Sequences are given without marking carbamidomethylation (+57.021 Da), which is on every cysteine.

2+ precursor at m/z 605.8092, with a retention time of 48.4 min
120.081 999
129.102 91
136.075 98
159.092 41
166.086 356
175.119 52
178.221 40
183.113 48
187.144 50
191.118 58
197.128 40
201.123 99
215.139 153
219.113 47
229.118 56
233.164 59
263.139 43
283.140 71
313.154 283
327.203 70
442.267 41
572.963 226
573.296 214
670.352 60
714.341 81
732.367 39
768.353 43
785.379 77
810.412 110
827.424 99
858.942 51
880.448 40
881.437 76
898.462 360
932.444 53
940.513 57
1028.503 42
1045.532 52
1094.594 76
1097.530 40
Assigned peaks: 120.081 (imm. F) | 166.086 (y_1+) | 191.118 (int(AF-CO)) | 201.123 (a_2+) | 219.113 (int(AF)) | 229.118 (b_2+) | 313.154 (y_2+) | 442.267 (int(KELA)) | 714.341 (b_6+) | 827.424 (b_7+) | 880.448 (b_8-H2O+) | 881.437 (b_8-NH3+) | 898.462 (b_8+) | 1028.503 (b_9-NH3+) | 1045.532 (b_9+) | 1097.530 (y_9+)
Candidate: LDNNKELAFF (secure)
Mods: none | Chemical formula: C56H83N13O17 | Calculated monoisotopic mass: 1209.6030 Da | Mass error: +0.7 ppm | Bond coverage: 6 of 9 | From protein: Isocitrate dehydrogenase [NADP] cytoplasmic (IDH1, O75874) | Residues: 346-355 | Taxon: Homo sapiens | Termini: one end was not made by the enzyme | Residues whose order the peaks leave open: N3-E6

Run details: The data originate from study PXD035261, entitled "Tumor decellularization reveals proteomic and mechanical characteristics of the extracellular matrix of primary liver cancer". The sample originates from Homo sapiens. Proteins were cut into peptides with trypsin. Spectra were acquired by HCD fragmentation; the instrument was Orbitrap Fusion Lumos.